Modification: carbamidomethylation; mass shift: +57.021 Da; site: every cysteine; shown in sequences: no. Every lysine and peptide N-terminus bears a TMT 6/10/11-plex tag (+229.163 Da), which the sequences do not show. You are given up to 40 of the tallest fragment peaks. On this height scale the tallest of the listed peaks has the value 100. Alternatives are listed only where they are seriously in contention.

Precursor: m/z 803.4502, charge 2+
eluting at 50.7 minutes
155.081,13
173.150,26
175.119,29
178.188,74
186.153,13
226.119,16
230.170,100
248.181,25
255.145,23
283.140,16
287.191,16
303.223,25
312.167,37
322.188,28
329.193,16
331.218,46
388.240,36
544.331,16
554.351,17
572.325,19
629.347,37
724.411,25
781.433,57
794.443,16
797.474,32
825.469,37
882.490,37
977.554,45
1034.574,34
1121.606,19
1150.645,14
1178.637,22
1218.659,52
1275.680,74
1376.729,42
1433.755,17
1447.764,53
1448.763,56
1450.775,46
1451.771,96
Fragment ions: 175.119 = y1 +R | 329.193 = y3 +GP | 724.411 = y8 | 781.433 = y9 +G | 977.554 = y11 +PV | 1034.574 = y12 +G | 1121.606 = y13 +S | 1218.659 = y14 +P | 1275.680 = y15 +G | 331.218 = b1 +T | 388.240 = b2 +G | 572.325 = b4 +PS | 629.347 = b5 +G | 825.469 = b7 +PV | 882.490 = b8 +G | 1178.637 = b12 | 255.145 = y2-17 | 312.167 = y3-17 | 303.223 = a1 | 544.331 = a4 | 797.474 = a7 | 1150.645 = a12 | 794.443 = precursor-18^2 | 155.081 = GP internal | 226.119 = GPA internal | 283.140 = GPAG internal | 230.170 = tag ion
Plausible peptides:
1. TGPSGPVGPAGAVGPR [confident]
PTMs: only the fixed ones | Elemental formula: C67[13C]4H117N20[15N]O21 | Calculated monoisotopic mass: 1604.8837 Da | Precursor mass error: +1.3 ppm | Share of listed intensity explained: 64% | Bond coverage: 10 of 15 | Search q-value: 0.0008 | Protein match: Collagen alpha-2(I) chain (COL1A2, P08123) | Observed mass: 1604.886 Da | Peptide ends: one end was not made by the enzyme

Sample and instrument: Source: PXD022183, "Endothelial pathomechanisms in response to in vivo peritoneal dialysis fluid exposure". Origin (species): Homo sapiens. Protease for the digest: trypsin. For these measurements the instrument was Q Exactive and fragmentation was done by HCD.